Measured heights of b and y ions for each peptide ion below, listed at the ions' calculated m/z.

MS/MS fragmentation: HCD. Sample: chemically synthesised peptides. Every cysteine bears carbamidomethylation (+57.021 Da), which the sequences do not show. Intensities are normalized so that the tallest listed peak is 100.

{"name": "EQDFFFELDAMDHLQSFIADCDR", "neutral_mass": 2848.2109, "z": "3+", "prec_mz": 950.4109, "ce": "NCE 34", "peak_mz": [175.119, 258.108, 373.135, 450.177, 565.203, 636.241, 681.317, 749.325, 839.869, 897.383, 953.925, 983.425, 1018.446, 1091.980, 1111.484, 1224.568, 1361.627, 1476.654], "rel": [94, 22, 18, 79, 35, 56, 24, 24, 32, 36, 33, 80, 18, 56, 100, 60, 47, 45], "ion": ["y1", "b2", "b3", "y3", "y4", "y5", "y11++", "y6", "y14++", "y15++", "y16++", "y8", "y17++", "y18++", "y9", "y10", "y11", "y12"]}

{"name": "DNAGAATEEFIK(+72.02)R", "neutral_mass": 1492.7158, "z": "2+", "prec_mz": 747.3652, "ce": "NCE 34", "peak_mz": [175.119, 230.077, 301.114, 358.136, 375.235, 429.173, 488.319, 500.210, 601.258, 635.388, 764.430, 893.473, 994.520, 1065.557, 1136.595, 1193.616, 1264.653], "rel": [27, 69, 19, 16, 19, 11, 12, 4, 1, 28, 36, 45, 96, 100, 33, 64, 14], "ion": ["y1", "b2", "b3", "b4", "y2", "b5", "y3", "b6", "b7", "y4", "y5", "y6", "y7", "y8", "y9", "y10", "y11"]}

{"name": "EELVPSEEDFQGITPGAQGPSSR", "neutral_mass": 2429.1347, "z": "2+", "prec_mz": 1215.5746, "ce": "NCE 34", "peak_mz": [175.119, 259.092, 262.151, 372.177, 446.236, 471.245, 503.257, 631.316, 702.353, 759.371, 759.374, 856.427, 957.475, 1070.559, 1127.580, 1255.639, 1402.707, 1517.734, 1646.777, 1775.819, 1862.852, 1959.904], "rel": [9, 79, 3, 43, 8, 3, 24, 10, 5, 7, 7, 100, 55, 10, 47, 17, 17, 11, 8, 4, 3, 23], "ion": ["y1", "b2", "y2", "b3", "y4", "b4", "y5", "y6", "y7", "y15++", "y8", "y9", "y10", "y11", "y12", "y13", "y14", "y15", "y16", "y17", "y18", "y19"]}

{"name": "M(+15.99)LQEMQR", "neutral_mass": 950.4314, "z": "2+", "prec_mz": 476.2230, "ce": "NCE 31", "peak_mz": [175.119, 261.127, 282.134, 303.178, 346.163, 389.185, 402.705, 434.218, 518.228, 563.261, 649.268, 691.319, 804.403], "rel": [23, 18, 1, 17, 2, 14, 1, 24, 5, 54, 1, 100, 19], "ion": ["y1", "b2", "y4++", "y2", "y5++", "b3", "y6++", "y3", "b4", "y4", "b5", "y5", "y6"]}

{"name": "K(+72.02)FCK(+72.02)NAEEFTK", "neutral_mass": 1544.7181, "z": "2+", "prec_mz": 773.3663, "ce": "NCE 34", "peak_mz": [147.113, 248.160, 348.192, 395.229, 524.271, 653.314, 724.351, 822.381, 838.394, 1038.510], "rel": [59, 40, 54, 42, 40, 27, 37, 7, 67, 100], "ion": ["y1", "y2", "b2", "y3", "y4", "y5", "y6", "b5", "y7", "y8"]}

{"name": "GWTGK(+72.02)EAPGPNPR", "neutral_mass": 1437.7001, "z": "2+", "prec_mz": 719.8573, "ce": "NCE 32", "peak_mz": [175.119, 244.108, 272.172, 345.156, 366.172, 419.214, 478.727, 483.267, 540.289, 547.783, 584.275, 602.293, 637.342, 708.379, 731.336, 802.373, 837.421, 899.426, 956.447, 1037.537, 1094.559, 1167.543, 1195.607], "rel": [30, 37, 27, 7, 8, 1, 1, 8, 8, 2, 7, 4, 100, 49, 4, 2, 42, 1, 2, 1, 25, 2, 14], "ion": ["y1", "b2", "y2", "b3", "b6++", "y8++", "b9++", "y4", "y5", "y10++", "b11++", "b5", "y6", "y7", "b6", "b7", "y8", "b8", "b9", "y9", "y10", "b11", "y11"]}

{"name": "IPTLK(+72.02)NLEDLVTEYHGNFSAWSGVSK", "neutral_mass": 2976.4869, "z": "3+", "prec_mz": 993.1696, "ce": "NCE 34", "peak_mz": [147.113, 211.144, 234.145, 312.192, 477.267, 638.807, 663.346, 739.435, 1139.548, 1276.607, 1439.670], "rel": [67, 34, 100, 38, 41, 32, 34, 35, 42, 40, 30], "ion": ["y1", "b2", "y2", "b3", "y5", "y12++", "y6", "b6", "y11", "y12", "y13"]}

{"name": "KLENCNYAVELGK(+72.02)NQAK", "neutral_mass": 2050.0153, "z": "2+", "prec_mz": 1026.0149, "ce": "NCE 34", "peak_mz": [147.113, 218.150, 242.186, 346.208, 371.229, 460.251, 485.272, 660.367, 717.389, 830.473, 959.516, 1058.584, 1129.621, 1292.684, 1391.662, 1406.727], "rel": [26, 38, 12, 20, 47, 71, 20, 19, 99, 59, 100, 57, 62, 23, 25, 17], "ion": ["y1", "y2", "b2", "y3", "b3", "y4", "b4", "y5", "y6", "y7", "y8", "y9", "y10", "y11", "b12", "y12"]}

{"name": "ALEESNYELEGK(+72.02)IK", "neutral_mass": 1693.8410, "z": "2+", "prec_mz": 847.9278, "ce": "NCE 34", "peak_mz": [147.113, 185.128, 260.197, 517.334, 526.287, 646.377, 888.504, 1051.567, 1165.610, 1252.642, 1381.685], "rel": [100, 81, 19, 33, 86, 24, 38, 28, 20, 23, 20], "ion": ["y1", "b2", "y2", "y4", "y8++", "y5", "y7", "y8", "y9", "y10", "y11"]}

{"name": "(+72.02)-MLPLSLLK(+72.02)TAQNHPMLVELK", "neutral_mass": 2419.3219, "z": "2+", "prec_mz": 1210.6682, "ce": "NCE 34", "peak_mz": [147.113, 204.069, 260.197, 317.153, 389.239, 414.206, 488.308, 527.290, 601.392, 614.322, 727.406, 732.432, 790.927, 829.485, 840.490, 847.469, 966.544, 1052.595, 1080.587, 1208.646, 1279.683, 1380.730, 1580.846, 1591.851, 1693.931, 1807.015, 1894.047], "rel": [18, 12, 23, 70, 17, 66, 19, 32, 12, 15, 6, 7, 3, 100, 8, 3, 20, 5, 18, 16, 22, 54, 38, 3, 22, 6, 9], "ion": ["y1", "b1", "y2", "b2", "y3", "b3", "y4", "b4", "y5", "b5", "b6", "y6", "y13++", "y7", "b7", "y14++", "y8", "y18++", "y9", "y10", "y11", "y12", "y13", "b13", "y14", "y15", "y16"]}

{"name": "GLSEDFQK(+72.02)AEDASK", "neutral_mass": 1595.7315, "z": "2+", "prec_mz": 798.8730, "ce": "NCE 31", "peak_mz": [147.113, 171.113, 234.145, 258.145, 305.182, 410.706, 420.209, 474.735, 502.214, 548.269, 549.251, 589.272, 620.289, 777.341, 820.405, 948.463, 1095.532, 1210.559, 1292.564, 1339.601, 1426.633], "rel": [85, 81, 52, 61, 34, 1, 52, 7, 34, 9, 58, 10, 100, 3, 58, 38, 37, 37, 1, 26, 22], "ion": ["y1", "b2", "y2", "b3", "y3", "y7++", "y4", "y8++", "b5", "y9++", "y5", "b10++", "y6", "b7", "y7", "y8", "y9", "y10", "b11", "y11", "y12"]}

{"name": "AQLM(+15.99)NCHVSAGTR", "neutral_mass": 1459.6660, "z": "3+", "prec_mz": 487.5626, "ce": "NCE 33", "peak_mz": [175.119, 200.103, 276.167, 313.187, 333.188, 364.196, 404.225, 460.222, 491.257, 590.326, 727.385], "rel": [12, 53, 2, 5, 12, 14, 20, 2, 100, 50, 34], "ion": ["y1", "b2", "y2", "b3", "y3", "y7++", "y4", "b4", "y5", "y6", "y7"]}